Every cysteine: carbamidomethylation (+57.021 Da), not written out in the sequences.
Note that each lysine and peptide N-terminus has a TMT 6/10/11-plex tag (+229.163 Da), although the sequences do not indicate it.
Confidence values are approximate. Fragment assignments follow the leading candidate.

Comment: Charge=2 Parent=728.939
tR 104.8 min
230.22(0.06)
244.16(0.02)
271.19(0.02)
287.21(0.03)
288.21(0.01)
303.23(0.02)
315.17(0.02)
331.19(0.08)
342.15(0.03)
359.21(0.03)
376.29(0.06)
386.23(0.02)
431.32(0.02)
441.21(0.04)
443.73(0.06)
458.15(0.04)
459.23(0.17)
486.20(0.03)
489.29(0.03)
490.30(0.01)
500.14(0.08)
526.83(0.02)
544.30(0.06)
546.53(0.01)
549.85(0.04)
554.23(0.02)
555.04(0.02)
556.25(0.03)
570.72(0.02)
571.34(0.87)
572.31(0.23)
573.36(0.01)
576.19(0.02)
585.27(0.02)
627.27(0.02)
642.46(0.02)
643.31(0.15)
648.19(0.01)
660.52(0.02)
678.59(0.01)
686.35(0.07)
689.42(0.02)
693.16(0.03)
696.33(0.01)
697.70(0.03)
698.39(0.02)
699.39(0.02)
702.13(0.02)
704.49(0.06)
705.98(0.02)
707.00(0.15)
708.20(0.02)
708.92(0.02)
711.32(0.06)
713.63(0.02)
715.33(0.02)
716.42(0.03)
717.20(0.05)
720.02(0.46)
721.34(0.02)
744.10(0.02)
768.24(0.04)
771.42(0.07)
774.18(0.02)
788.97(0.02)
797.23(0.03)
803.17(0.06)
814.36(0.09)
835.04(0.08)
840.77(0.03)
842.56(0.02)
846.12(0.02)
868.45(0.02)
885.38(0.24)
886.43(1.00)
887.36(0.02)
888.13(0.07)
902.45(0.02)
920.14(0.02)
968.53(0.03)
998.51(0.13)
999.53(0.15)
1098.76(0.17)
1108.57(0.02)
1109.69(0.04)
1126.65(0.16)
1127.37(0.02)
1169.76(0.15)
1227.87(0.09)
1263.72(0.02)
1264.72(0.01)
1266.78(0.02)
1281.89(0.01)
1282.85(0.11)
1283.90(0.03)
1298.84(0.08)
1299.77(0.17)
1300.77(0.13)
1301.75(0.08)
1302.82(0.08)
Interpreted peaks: 359.21 (y3), 458.15 (y4), 571.34 (y5), 686.35 (y6), 814.36 (y7), 885.38 (y8), 998.51 (y9), 1126.65 (y10), 331.19 (b1), 459.23 (b2), 572.31 (b3), 643.31 (b4), 771.42 (b5), 886.43 (b6), 999.53 (b7), 1098.76 (b8), 1169.76 (b9), 1282.85 (b10), 271.19 (y2-NH3), 342.15 (y3-NH3), 1108.57 (y10-H2O), 303.23 (a1), 544.30 (a3), 720.02 (prec-H2O(2+)), 573.36 (b3 iso1), 887.36 (b6 iso1), 1283.90 (b10 iso1)
First choice: TQLAQDIVALR (secure, 99%)
Elemental formula: C61[13C]4H114N17[15N]O19; Matched intensity: 64%; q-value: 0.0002; Protein: Nucleoprotein TPR (PAPYR_10645, A0ABQ8U850); Protein positions: 438-448; Observed mass: 1455.863 Da; Order taken from the database: none

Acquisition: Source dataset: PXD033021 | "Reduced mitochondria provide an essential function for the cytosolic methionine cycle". The origin of the sample is Paratrimastix pyriformis. The sample: material: cells; tmt channels: differential centrifugation subcellular fractions (LOPIT). Protease for the digest: trypsin. The mass spectrometer used was Orbitrap Fusion, with CID as the fragmentation method. Expect fragment mass errors of up to 0.5 m/z.